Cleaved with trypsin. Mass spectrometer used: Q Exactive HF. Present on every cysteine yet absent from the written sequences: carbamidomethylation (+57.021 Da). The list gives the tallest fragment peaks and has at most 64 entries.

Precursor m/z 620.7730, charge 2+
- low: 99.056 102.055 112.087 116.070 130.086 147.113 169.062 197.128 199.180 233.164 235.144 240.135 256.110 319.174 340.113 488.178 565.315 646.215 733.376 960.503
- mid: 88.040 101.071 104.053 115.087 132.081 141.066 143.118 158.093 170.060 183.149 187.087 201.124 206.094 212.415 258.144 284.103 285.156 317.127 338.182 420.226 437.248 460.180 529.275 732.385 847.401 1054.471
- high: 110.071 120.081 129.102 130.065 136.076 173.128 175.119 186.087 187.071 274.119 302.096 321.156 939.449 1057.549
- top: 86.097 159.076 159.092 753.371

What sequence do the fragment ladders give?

The precursor at m/z 620.7730 with charge 2+ has a neutral mass of 1239.531 Da.

y series, read from the C-terminus, starting from water plus a proton (19.018):
y1 175.119: +156.101 = R
y2 338.182: +163.063 = Y
y3 437.248: +99.066 = V
y4 565.315: +128.067 = Q
y6 753.371: +188.056 = tentatively G + M, order unknown
y7 939.449: +186.078 = W
y8 1054.471: +115.022 = D
Spacing between the final y ion and MH+: 186.07 = tentatively W, or A + D, or E + G, order unknown

From a start of one proton (1.007), the b ions read from the N-terminal end:
b ion 187.071: +186.064 = tentatively W, or A + D, or E + G, order unknown
b ion 302.096: +115.025 = D
b ion 488.178: +186.082 = W

Partial sequence: [gap 186.064]DW[gap 188.056]QVYR.

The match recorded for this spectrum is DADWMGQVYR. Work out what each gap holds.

186.064: DA, 186.064 by calculation
188.056: MG, 188.062 by calculation
The peptide's calculated mass is 1239.534 Da.

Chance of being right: 99%
Fragment annotation: a1+ (88.04), immonium Q (101.07), immonium M (104.05), immonium R-NH3 (112.09), immonium Y (136.08), y1-NH3+ (158.09), a2+ (159.08), immonium W (159.09), b2-H2O+ (169.06), y1+ (175.12), internal GQ (186.09), b2+ (187.07), internal GQV (285.16), b3+ (302.10), internal MGQ (317.13), y2-NH3+ (321.16), y2+ (338.18), y3-NH3+ (420.23), y3+ (437.25), a4+ (460.18), b4+ (488.18), y4+ (565.32), y6+ (753.37), y7+ (939.45), y8+ (1054.47)